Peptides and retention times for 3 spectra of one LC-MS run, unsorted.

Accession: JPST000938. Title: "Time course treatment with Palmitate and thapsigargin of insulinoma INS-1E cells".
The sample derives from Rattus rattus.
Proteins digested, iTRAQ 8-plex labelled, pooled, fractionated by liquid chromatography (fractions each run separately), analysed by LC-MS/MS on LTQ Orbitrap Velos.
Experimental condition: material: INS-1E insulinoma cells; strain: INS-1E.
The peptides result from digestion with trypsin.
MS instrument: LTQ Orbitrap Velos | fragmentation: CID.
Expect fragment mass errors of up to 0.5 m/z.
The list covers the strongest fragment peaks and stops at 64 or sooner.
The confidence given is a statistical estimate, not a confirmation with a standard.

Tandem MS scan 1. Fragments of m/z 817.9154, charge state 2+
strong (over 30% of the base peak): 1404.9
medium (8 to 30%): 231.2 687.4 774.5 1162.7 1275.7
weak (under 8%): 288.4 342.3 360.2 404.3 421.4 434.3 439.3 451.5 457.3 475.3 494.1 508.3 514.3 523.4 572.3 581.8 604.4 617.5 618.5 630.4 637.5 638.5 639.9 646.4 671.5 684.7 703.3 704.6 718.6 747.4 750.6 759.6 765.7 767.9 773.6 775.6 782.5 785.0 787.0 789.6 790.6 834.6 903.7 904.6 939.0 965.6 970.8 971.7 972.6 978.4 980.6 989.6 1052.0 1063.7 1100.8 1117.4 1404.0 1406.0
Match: [iTRAQ8plex]-EIVEQC[Carbamidomethyl]VLEPD (0.99)
Fragment assignments:
231.2	y2
342.3	y3-H2O
360.2	y3
434.3	b1
572.3	y5
646.4	b3
747.4	a4
903.7	b5
989.6	y8
1063.7	b6
1162.7	b7
1275.7	b8
1404.9	b9
1406.0	b9 isotope
RT (min): 42.5

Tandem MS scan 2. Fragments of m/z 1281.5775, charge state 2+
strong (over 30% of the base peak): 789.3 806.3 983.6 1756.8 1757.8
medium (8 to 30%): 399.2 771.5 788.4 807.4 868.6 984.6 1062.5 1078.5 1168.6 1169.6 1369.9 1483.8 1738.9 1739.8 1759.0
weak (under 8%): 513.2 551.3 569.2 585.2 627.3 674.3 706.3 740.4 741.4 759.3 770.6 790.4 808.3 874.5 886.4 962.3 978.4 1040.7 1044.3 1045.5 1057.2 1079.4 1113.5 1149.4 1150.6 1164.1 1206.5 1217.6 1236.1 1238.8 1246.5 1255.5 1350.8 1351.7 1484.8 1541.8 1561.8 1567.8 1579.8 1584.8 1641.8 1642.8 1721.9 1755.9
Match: [iTRAQ8plex]-AHNLQDGQISDTGDPGEDSTSN (0.99)
Fragment assignments:
513.2	b2
627.3	b3
740.4	b4
788.4	y8-H2O
789.3	y8-NH3
790.4	y8-NH3 isotope
806.3	y8
807.4	y8 isotope
868.6	b5
978.4	y10
983.6	b6
984.6	b6 isotope
1040.7	b7
1062.5	y11-NH3
1078.5	b18^2
1168.6	b8
1169.6	b8 isotope
1350.8	b10-H2O
1351.7	b10-NH3
1483.8	b11
1484.8	b11 isotope
1567.8	b12-NH3
1584.8	b12
1641.8	b13
1738.9	b14-H2O
1756.8	b14
1757.8	b14 isotope
RT (min): 23.7

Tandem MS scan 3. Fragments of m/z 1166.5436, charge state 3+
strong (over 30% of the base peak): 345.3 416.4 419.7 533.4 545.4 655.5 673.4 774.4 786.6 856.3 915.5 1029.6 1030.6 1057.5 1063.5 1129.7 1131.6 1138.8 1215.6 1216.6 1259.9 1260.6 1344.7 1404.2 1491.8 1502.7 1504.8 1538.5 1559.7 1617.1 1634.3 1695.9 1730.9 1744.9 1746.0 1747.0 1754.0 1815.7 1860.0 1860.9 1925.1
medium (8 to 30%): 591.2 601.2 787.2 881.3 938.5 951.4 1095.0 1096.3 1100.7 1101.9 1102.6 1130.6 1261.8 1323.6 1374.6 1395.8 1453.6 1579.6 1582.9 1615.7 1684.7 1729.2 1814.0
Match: [iTRAQ8plex]-IDQIEDLQDQLEDM[Oxidation]M[Oxidation]EDANEIQEALGR (0.99)
Fragment assignments:
345.3	y3
416.4	y4
533.4	b2
545.4	y5
673.4	y6
774.4	b4
786.6	y7
915.5	y8
1029.6	y9
1100.7	y10
1131.6	b7
1215.6	y11
1259.9	b8
1344.7	y12
1404.2	b21-H2O^2
1491.8	y13
1502.7	b10
1744.9	b12
1746.0	b12 isotope
1860.0	b13
1860.9	b13 isotope
RT (min): 52.9